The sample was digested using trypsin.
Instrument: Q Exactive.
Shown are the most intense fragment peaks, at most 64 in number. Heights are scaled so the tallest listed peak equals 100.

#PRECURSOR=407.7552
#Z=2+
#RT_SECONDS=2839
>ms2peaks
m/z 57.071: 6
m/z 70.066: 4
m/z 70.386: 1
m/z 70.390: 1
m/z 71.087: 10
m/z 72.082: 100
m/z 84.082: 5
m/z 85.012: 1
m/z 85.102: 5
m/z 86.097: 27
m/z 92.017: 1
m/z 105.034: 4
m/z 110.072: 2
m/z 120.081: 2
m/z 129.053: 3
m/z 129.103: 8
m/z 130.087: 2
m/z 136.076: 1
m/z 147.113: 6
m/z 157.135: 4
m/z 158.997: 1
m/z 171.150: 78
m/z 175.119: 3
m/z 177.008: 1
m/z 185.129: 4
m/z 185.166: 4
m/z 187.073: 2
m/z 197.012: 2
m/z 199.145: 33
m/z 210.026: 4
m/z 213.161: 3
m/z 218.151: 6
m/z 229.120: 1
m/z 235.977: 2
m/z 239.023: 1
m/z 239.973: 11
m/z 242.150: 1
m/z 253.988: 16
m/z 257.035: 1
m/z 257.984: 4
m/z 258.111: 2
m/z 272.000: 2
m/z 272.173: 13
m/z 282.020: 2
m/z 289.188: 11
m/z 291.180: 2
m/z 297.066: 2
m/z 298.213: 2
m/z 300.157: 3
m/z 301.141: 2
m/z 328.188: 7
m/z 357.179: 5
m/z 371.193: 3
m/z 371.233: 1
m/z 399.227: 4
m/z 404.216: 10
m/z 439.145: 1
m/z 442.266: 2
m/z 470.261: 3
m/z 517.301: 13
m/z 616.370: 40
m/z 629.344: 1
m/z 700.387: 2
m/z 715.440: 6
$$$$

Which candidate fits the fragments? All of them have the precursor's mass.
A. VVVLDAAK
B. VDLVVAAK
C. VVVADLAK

Choose A, VVVLDAAK. Matches among the b and y ions: 9 for A, 5 for B and 7 for C.

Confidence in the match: 99%
Matched peaks: 72.082 immonium V | 171.150 a2 | 616.370 y6 | 199.145 b2 | 86.097 immonium L/I | 517.301 y5 | 289.188 y3 | 404.216 y4 | 129.103 y1-18 | 328.188 VLD internal | 218.151 y2 | 147.113 y1 | 715.440 y7 | 84.082 immonium K-17 | 185.166 VL-28 internal | 399.227 VLDA internal | 213.161 VL internal | 371.193 LDAA internal | 300.157 LDA internal | 258.111 DAA internal | 187.073 DA internal | 130.087 y1-17 | 298.213 b3 | 229.120 LD internal